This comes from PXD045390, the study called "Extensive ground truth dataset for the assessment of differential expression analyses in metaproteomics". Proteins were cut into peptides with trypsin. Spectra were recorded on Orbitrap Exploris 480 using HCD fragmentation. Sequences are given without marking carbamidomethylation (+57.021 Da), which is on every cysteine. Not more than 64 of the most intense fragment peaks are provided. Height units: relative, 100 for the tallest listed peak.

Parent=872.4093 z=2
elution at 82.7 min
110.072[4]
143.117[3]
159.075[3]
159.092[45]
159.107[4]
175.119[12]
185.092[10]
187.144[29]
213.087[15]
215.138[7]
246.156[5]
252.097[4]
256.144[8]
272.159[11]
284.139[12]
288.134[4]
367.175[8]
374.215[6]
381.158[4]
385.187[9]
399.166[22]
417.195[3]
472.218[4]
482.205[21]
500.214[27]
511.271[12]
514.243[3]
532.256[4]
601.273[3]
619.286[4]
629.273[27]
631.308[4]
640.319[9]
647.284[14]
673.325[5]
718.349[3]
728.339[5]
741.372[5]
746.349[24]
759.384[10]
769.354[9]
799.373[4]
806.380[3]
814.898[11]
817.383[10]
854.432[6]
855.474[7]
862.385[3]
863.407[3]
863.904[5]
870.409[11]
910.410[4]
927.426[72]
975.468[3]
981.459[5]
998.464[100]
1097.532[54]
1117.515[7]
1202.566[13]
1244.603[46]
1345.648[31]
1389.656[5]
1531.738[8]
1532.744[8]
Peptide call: DPWTFVAGTEEHQAR
Probability correct: 99%
Close rivals: n/a
Modified residues: none | Chemical formula: C77H110N22O25 | Mass error: +1.6 ppm | Cleavages seen: 14 of 14 | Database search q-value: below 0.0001 | Observed mass: 1742.804 Da
What each peak is: y1 175.12 | y2 246.16 | y3 374.22 | y4 511.27 | y5 640.32 | y6 769.35 | y7 870.41 | y8 927.43 | y9 998.46 | y10 1097.53 | y11 1244.60 | y12 1345.65 | y12++ 673.33 | y13 1531.74 | y14++ 814.90 | b2 213.09 | b3 399.17 | b4 500.21 | b5 647.28 | b6 746.35 | b7 817.38 | b9 975.47 | y8-NH3 910.41 | y14-NH3++ 806.38 | b3-H2O 381.16 | b4-H2O 482.21 | b5-H2O 629.27 | b6-H2O 728.34 | b7-H2O 799.37 | a2 185.09 | a4 472.22 | a5 619.29 | precursor-H2O++ 863.41 | precursor-NH3++ 863.90 | int(GT) 159.08 | int(PW-CO) 256.14 | int(PW) 284.14 | int(WT) 288.13 | int(PWT-H2O) 367.18 | int(PWT) 385.19 | int(PWTF) 532.26 | imm. H 110.07 | imm. W 159.09 | y13 isotope 1532.74